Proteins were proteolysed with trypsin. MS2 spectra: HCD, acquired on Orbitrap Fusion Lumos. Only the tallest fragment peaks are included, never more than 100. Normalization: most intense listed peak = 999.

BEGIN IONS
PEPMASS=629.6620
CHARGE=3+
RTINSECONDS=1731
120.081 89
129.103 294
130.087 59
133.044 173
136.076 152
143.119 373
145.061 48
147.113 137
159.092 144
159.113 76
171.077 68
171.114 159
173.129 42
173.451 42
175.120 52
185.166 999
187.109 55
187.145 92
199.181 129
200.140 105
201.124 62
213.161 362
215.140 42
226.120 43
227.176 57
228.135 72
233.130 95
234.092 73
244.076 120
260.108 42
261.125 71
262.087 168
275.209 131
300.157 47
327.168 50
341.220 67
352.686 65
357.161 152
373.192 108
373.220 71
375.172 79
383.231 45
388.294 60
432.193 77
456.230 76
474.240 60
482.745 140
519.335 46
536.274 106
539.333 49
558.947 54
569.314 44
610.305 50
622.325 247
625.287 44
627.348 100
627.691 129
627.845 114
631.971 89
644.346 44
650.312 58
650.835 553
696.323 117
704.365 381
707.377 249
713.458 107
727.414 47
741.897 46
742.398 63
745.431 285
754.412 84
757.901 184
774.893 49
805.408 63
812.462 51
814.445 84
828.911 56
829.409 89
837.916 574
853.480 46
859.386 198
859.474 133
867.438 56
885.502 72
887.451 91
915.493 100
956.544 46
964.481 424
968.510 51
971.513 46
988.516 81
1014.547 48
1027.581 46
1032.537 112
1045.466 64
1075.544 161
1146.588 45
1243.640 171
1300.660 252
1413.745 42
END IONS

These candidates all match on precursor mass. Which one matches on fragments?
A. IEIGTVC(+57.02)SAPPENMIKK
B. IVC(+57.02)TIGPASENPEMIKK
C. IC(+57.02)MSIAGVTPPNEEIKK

B
The number of matched b and y ions is 6 for A, 23 for B and 4 for C.

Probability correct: 99%
Assigned peaks:
a2 185.166
y15 2+ 837.916
y12 2+ 650.835
internal IG-CO 143.119
b2 213.161
y1-H2O 129.103
y6 745.431
y12 1300.660
y13 2+ 707.377
y11 2+ 622.325
y14 2+ 757.901
imm. C(cam) 133.044
y11 1243.640
internal C(+57.02)T 262.087
y9 1075.544
internal IG 171.114
internal C(+57.02)TI-H2O 357.161
y1 147.113
y7 859.474
y2 275.209
internal C(+57.02)T-H2O 244.076
b3 373.192
internal TI-CO 187.145
y16 2+ 887.451
y15-NH3 2+ 829.409
y8 988.516
internal C(+57.02)TI 375.172
internal C(+57.02)TIG 432.193
b4-H2O 456.230
internal C(+57.02)T-CO 234.092
y6 2+ 373.220
y3 388.294
b4 474.240
y1-NH3 130.087
y15-H2O 2+ 828.911
y15 3+ 558.947
y6-H2O 727.414
y4 519.335
y10 1146.588
b6 644.346
b5-H2O 569.314
internal GPA 226.120
internal TI 215.140
y13 1413.745
internal VC(+57.02) 260.108